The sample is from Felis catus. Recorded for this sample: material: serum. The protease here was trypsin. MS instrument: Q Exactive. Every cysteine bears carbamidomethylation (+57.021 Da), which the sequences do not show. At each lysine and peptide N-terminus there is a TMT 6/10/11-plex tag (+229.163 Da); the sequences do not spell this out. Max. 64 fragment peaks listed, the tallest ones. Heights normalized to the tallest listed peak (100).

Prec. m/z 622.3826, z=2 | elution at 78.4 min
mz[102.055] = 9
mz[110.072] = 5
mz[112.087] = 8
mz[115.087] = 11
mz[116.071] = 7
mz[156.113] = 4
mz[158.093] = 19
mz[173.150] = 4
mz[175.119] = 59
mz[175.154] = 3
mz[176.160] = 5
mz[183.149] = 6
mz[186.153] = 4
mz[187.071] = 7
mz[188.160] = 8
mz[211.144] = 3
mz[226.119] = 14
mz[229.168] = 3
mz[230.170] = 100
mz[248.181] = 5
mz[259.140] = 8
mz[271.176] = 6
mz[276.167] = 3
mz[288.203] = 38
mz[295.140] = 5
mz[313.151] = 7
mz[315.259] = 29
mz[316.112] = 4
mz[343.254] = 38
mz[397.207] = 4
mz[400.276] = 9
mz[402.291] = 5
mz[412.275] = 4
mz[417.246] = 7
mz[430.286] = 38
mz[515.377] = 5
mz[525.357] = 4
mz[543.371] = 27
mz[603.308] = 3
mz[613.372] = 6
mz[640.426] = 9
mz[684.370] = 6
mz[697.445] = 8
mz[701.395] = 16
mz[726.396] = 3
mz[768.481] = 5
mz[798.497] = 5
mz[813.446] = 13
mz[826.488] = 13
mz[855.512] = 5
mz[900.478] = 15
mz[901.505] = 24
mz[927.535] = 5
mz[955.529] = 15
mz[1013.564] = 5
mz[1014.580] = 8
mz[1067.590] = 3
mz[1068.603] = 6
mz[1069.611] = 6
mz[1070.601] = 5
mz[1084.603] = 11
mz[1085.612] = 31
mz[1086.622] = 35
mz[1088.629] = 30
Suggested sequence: ISLPQSLTR 0.99
Modified residues: only the fixed ones
Formula: C52[13C]4H99N14[15N]O16
Calculated mass: 1242.7499 Da
Precursor error: +0.6 ppm
Matched intensity: 53%
Bonds covered: 8 of 8
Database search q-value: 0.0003
Protein match: Complement C3 (C3, A0ABI8ASK7)
Residues: 282-290
Protein's organism: Felis catus
Residues the ladder does not order: none
Fragment annotation: whole tag = 230.170, y1 = 175.119, b2 = 430.286, b1 = 343.254, a1 = 315.259, b3 = 543.371, y8 = 901.505, y1-NH3 = 158.093, y6 = 701.395, b4 = 640.426, y2-NH3 = 259.140, immonium R-NH3 = 112.087, int(PQS) = 313.151, y6-NH3 = 684.370, precursor-H2O++ = 613.372, a2 = 402.291, b5 = 768.481, b6 = 855.512, int(PQS-H2O) = 295.140, a3 = 515.377, b2-H2O = 412.275, b3-H2O = 525.357, y2 = 276.167
Looks chimeric with: LSPLGEELR (2+), giving y2 = 288.203, y3 = 417.246, y5 = 603.308, b5 = 697.445, y7 = 813.446, b6 = 826.488, y8 = 900.478, b7 = 955.529